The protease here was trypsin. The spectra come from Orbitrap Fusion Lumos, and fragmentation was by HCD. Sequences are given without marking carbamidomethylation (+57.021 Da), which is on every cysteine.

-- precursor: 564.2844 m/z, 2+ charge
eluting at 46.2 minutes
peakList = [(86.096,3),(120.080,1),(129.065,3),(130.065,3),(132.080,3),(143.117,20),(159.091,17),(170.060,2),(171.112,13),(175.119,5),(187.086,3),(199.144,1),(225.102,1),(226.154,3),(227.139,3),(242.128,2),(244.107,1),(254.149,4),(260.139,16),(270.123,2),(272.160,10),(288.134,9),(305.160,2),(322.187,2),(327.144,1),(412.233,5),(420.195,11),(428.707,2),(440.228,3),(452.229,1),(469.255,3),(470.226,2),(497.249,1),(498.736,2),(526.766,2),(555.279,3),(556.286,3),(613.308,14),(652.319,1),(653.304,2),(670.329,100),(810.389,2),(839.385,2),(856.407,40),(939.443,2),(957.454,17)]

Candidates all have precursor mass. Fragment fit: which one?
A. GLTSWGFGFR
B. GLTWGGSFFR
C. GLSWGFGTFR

Candidate B. How many b and y ions does each candidate match? 7 for A, 11 for B and 4 for C.

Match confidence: confident
Fragment matches: 175.119 is y1, 322.187 is y2, 469.255 is y3, 556.286 is y4, 613.308 is y5, 670.329 is y6, 856.407 is y7, 428.707 is y7++, 957.454 is y8, 171.112 is b2, 272.160 is b3, 305.160 is y2-NH3, 452.229 is y3-NH3, 652.319 is y6-H2O, 653.304 is y6-NH3, 839.385 is y7-NH3, 420.195 is y7-NH3++, 939.443 is y8-H2O, 470.226 is y8-H2O++, 526.766 is y9-H2O++, 254.149 is b3-H2O, 440.228 is b4-H2O, 497.249 is b5-H2O, 143.117 is a2, 555.279 is prec-H2O++, 244.107 is internal WG, 260.139 is internal TW-CO, 270.123 is internal TW-H2O, 288.134 is internal TW, 86.096 is immonium L/I, 120.080 is immonium F, 159.091 is immonium W